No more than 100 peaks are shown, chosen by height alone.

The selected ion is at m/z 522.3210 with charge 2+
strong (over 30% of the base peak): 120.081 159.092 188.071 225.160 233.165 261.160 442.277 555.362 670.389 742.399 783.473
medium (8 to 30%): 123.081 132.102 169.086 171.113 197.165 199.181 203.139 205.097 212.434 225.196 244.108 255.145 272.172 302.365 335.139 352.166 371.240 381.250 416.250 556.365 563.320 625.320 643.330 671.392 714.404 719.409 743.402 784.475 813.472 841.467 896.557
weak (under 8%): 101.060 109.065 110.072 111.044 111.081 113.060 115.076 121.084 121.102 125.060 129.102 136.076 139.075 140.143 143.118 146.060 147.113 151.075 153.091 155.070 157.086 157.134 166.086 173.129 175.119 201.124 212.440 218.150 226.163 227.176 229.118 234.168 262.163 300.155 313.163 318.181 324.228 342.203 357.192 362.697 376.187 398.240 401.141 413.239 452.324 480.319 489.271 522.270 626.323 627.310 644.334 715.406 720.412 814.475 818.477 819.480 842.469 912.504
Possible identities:
1. FLLDLAVPR (prob. 0.90)
Modifications: none
Formula: C50H82N12O12
Calculated mass: 1042.6175 Da
Precursor mass error: +9.5 ppm
Intensity explained: 49%
Bonds covered: 8 of 8
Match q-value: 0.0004
What each peak is: 175.119 -> y1 +R, 272.172 -> y2 +P, 371.240 -> y3 +V, 442.277 -> y4 +A, 555.362 -> y5 +L, 670.389 -> y6 +D, 783.473 -> y7 +L, 896.557 -> y8 +L, 261.160 -> b2 +FL, 489.271 -> b4 +LD, 255.145 -> y2-NH3, 233.165 -> a2, 143.118 -> internal AV-CO, 171.113 -> internal AV, 199.181 -> internal LL-CO, 201.124 -> internal LD-CO, 227.176 -> internal LL, 229.118 -> internal LD, 300.155 -> internal DLA, 342.203 -> internal LLD, 381.250 -> internal LAVP, 413.239 -> internal LDLA, 120.081 -> immonium F, 121.084 -> immonium F 13C, 234.168 -> a2 13C, 262.163 -> b2 13C, 556.365 -> y5 13C, 671.392 -> y6 13C, 784.475 -> y7 13C

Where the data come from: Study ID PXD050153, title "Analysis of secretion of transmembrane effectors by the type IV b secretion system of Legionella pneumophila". This one is from Legionella pneumophila. The study asks how transmembrane-domain effectors of Legionella pneumophila are secreted by the type IVb (Dot/Icm) secretion system. Bacterial crude membranes were separated on a sucrose density gradient into 12 fractions, and fractions were analysed by in-gel digestion and LC-MS/MS to profile effector localisation. Some inner membrane samples were urea-extracted before analysis. The digest was prepared with trypsin. Run on Q Exactive, fragmented with HCD.